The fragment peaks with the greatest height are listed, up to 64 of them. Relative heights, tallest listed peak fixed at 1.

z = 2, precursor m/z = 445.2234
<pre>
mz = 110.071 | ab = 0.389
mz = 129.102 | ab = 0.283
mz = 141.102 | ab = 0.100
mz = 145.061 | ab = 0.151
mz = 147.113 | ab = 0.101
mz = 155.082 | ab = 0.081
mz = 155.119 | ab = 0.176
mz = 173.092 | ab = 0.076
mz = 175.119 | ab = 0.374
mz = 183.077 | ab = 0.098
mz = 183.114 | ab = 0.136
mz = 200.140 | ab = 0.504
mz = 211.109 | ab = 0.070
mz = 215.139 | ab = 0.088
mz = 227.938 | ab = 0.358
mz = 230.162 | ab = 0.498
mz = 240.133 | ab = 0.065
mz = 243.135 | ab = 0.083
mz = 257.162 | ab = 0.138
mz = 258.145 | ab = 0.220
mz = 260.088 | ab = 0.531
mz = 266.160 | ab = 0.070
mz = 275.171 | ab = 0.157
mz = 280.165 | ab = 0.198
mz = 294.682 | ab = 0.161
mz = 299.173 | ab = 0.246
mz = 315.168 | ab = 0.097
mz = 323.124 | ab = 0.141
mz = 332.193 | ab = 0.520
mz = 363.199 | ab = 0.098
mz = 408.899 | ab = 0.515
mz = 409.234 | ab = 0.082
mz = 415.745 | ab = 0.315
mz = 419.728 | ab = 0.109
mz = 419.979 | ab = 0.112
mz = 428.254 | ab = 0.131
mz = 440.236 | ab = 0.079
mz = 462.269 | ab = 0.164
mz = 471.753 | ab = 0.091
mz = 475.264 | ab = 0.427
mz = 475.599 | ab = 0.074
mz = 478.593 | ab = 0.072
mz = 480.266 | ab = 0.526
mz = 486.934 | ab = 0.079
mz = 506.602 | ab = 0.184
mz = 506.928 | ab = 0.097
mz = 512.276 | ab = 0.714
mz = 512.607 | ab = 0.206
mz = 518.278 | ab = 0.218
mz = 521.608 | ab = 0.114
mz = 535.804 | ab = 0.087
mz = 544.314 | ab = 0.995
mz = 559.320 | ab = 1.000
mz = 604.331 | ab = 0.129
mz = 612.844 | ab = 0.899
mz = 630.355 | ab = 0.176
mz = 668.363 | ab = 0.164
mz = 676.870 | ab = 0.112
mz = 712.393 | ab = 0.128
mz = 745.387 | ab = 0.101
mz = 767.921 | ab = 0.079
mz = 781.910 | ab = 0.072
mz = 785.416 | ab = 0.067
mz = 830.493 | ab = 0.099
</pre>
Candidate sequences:
#1 SGDAPVSTR | 99%
Calculated mass: 888.4301 Da | Error: +2.4 ppm | Matched intensity: 19% | Bond coverage: 6 of 8 | Stretches of unproven order: S1-G2, S7-T8
Assigned peaks: b2 145.061, y1 175.119, b3 260.088, y5²⁺ 280.165, y3 363.199, y4 462.269, y5 559.320, y6 630.355, y7 745.387

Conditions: Organisms in this study: Mus musculus and Heterocephalus glaber. Sample details: extract: in-gel tryptic digest. For digestion, trypsin was used. Instrument: Orbitrap Exploris 480, HCD.